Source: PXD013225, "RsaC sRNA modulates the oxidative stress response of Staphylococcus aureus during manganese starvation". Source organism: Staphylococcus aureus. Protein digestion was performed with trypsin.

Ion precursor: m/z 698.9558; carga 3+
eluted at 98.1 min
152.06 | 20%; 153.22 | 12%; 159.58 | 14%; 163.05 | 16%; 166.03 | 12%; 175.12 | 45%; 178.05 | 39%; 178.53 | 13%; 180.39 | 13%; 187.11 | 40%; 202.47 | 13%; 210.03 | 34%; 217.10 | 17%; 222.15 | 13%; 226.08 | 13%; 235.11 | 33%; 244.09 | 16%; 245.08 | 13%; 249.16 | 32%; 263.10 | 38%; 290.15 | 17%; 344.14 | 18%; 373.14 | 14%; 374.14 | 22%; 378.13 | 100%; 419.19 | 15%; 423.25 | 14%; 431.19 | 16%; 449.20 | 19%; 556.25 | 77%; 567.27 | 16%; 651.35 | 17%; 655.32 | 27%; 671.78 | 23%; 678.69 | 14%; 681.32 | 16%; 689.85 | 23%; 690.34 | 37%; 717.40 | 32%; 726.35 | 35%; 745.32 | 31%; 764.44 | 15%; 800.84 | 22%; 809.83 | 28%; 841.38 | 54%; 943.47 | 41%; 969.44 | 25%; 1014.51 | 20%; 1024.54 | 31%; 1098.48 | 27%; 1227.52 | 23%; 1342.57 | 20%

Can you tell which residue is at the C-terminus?
Arginine (R)

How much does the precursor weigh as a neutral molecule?
It is 2093.846 Da, since (m/z − 1.00728) × 3 gives that value.

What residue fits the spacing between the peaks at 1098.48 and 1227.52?
Measured gap 129.04 versus residue mass 129.04: a match to glutamate (E).

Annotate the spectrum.
175.12 (y1+); 235.11 (a2+); 244.09 (int(QD)); 245.08 (int(DE)); 263.10 (b2+); 290.15 (y2+); 344.14 (int(DVE)); 373.14 (int(EQD)); 378.13 (b3+); 419.19 (y3+); 556.25 (y4+); 655.32 (y5+); 671.78 (y11++); 726.35 (y6+); 745.32 (y12++); 809.83 (y13++); 841.38 (y7+); 969.44 (y8+); 1098.48 (y9+); 1227.52 (y10+)

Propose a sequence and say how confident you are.
FDDVEFDEEQDAVHEDR - near certain

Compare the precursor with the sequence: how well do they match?
+0.3 ppm, based on a calculated m/z of 698.9556.

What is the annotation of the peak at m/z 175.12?
The peak at m/z 175.12 is y1+: the last residue (R), charge 1+.